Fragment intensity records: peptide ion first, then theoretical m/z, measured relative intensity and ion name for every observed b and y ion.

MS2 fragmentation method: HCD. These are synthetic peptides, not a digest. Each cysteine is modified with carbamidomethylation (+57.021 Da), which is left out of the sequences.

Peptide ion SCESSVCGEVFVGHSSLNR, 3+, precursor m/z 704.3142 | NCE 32
770.390 : 100 y7
731.349 : 79 y13++
1016.527 : 70 y9
248.070 : 68 b2
869.459 : 58 y8
558.301 : 54 y10++
651.333 : 40 y12++
932.436 : 40 y17++
175.119 : 31 y1
377.113 : 26 b3
867.915 : 17 y16++
576.310 : 17 y5
1115.596 : 17 y10
780.883 : 16 y14++
824.399 : 16 y15++
1301.660 : 14 y12
1461.690 : 14 y13
713.369 : 12 y6
508.767 : 10 y9++

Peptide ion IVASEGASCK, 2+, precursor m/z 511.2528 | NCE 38
809.346 : 100 y8
213.160 : 62 b2
394.175 : 42 y3
307.143 : 42 y2
522.234 : 36 y5
738.309 : 35 y7
147.113 : 24 y1
908.414 : 20 y9
651.277 : 15 y6
465.213 : 12 y4
326.142 : 9 y6++

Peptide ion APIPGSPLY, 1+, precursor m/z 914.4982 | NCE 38
392.218 : 100 y3
169.097 : 65 b2
633.324 : 34 y6
295.165 : 33 y2
282.181 : 17 b3
479.250 : 16 y4
182.081 : 5 y1
379.234 : 5 b4
523.287 : 3 b6
436.255 : 2 b5
536.271 : 1 y5
746.408 : 1 y7
620.340 : 1 b7

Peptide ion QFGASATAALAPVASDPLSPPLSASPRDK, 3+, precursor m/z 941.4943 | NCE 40
1364.753 : 100 y13
1067.584 : 85 y10
970.532 : 34 y9
534.296 : 31 y10++
760.395 : 28 y7
1154.616 : 25 y11
515.294 : 17 y4
673.363 : 13 y6
602.326 : 12 y5
147.113 : 11 y1
337.185 : 11 y6++
485.769 : 10 y9++
333.156 : 9 b3
805.384 : 9 b9
1833.970 : 9 y18
1347.708 : 9 y28++
1637.849 : 9 y16
276.134 : 9 b2
873.479 : 9 y8
1566.812 : 7 y15
1479.780 : 6 y14
989.505 : 6 b11

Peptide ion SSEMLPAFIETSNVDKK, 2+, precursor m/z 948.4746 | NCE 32
1348.711 : 100 y12
304.114 : 73 b3
435.154 : 43 b4
674.859 : 27 y12++
920.468 : 17 y8
791.426 : 12 y7
1033.552 : 11 y9
1180.621 : 11 y10
548.238 : 11 b5
275.208 : 9 y2
175.071 : 8 b2
690.378 : 8 y6
1251.658 : 7 y11
1461.795 : 6 y13
731.401 : 6 y13++
390.235 : 5 y3
603.346 : 4 y5
147.113 : 4 y1
590.814 : 2 y10++
863.397 : 2 b8
645.291 : 2 b6
489.303 : 2 y4
1592.835 : 1 y14
626.333 : 1 y11++
796.921 : 1 y14++
976.481 : 1 b9
716.328 : 1 b7

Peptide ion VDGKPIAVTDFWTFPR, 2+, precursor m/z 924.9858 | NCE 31
1449.753 : 100 y12
1239.616 : 26 y10
1069.510 : 25 y8
853.436 : 22 y6
1168.579 : 19 y9
400.219 : 16 b4
725.380 : 11 y12++
272.172 : 10 y2
610.356 : 9 b6
497.272 : 8 b5
817.938 : 8 y14++
1352.700 : 8 y11
968.462 : 7 y7
681.393 : 7 b7
780.461 : 7 b8
272.124 : 7 b3
419.240 : 7 y3
215.103 : 6 b2
520.288 : 6 y4
706.367 : 5 y5
789.427 : 3 y13++
175.119 : 2 y1
996.536 : 2 b10
875.452 : 1 y15++
881.509 : 1 b9
1143.604 : 1 b11

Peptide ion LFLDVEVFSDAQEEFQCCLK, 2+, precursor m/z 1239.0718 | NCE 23
816.450 : 100 b7
1514.625 : 75 y12
963.519 : 65 b8
580.258 : 52 y4
1661.693 : 47 y13
717.382 : 46 b6
1113.470 : 45 y8
984.428 : 44 y7
708.317 : 44 y5
855.385 : 44 y6
588.339 : 42 b5
1427.593 : 40 y11
1050.551 : 38 b9
1312.566 : 37 y10
1241.529 : 25 y9
420.228 : 19 y3
1165.578 : 19 b10
1364.673 : 18 b12
1052.453 : 14 y17++
489.271 : 11 b4

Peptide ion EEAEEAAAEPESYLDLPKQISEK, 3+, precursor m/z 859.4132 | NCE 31
823.935 : 100 y14++
829.478 : 44 y7
259.092 : 38 b2
330.130 : 38 b3
942.562 : 19 y8
1057.589 : 19 y9
363.187 : 17 y3
959.494 : 17 y17++
1170.673 : 15 y10
1646.864 : 14 y14
923.975 : 14 y16++
995.012 : 14 y18++
459.172 : 12 b4
888.457 : 12 y15++
710.888 : 9 y12++
1059.534 : 8 y19++
604.330 : 8 y5
476.271 : 8 y4
147.113 : 8 y1
1420.768 : 7 y12
1333.736 : 7 y11
588.215 : 6 b5
659.252 : 5 b6
276.155 : 5 y2
775.409 : 4 y13++
730.289 : 3 b7
667.372 : 3 y11++
1549.811 : 3 y13
801.326 : 2 b8
732.425 : 2 y6

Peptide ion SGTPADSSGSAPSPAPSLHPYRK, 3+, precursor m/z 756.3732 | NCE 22
1011.506 : 100 y20++
246.108 : 36 b3
782.915 : 30 y15++
869.947 : 27 y17++
927.461 : 26 y18++
826.431 : 26 y16++
962.979 : 12 y19++
754.404 : 12 y14++
710.888 : 10 y13++
583.327 : 9 y10++
499.283 : 8 y8++
529.225 : 8 b6
414.198 : 7 b5
563.330 : 7 y4
616.257 : 5 b7
918.380 : 5 b11
997.558 : 3 y8
852.895 : 3 b19++
847.343 : 3 b10
350.698 : 3 y5++
1062.029 : 2 y21++
700.389 : 2 y5
760.311 : 2 b9
343.161 : 2 b4
1165.648 : 1 y10
145.061 : 1 b2

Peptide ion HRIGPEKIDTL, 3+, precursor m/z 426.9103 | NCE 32
523.791 : 100 b9++
409.735 : 90 b7++
466.277 : 61 b8++
690.368 : 56 b6
132.102 : 56 y1
294.167 : 36 b2
574.315 : 35 b10++
233.150 : 31 y2
345.688 : 27 b6++
818.463 : 24 b7
464.273 : 20 b4
232.640 : 12 b4++
147.587 : 11 b2++
407.251 : 9 b3
571.332 : 8 y10++
281.166 : 6 b5++
561.326 : 5 b5
589.356 : 4 y5
204.129 : 3 b3++
718.398 : 3 y6
931.547 : 3 b8
408.229 : 2 y7++
872.472 : 2 y8
815.451 : 1 y7

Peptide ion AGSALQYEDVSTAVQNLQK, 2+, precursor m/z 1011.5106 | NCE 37
287.135 : 100 b4
216.098 : 82 b3
630.357 : 80 y5
502.298 : 78 y4
400.219 : 65 b5
729.425 : 55 y6
988.542 : 51 y9
388.255 : 40 y3
275.171 : 39 y2
800.462 : 34 y7
901.510 : 29 y8
1087.611 : 21 y10
129.066 : 19 b2
528.278 : 19 b6
1331.680 : 18 y12
1202.638 : 18 y11
147.113 : 15 y1
1494.743 : 14 y13
935.411 : 9 b9
691.341 : 7 b7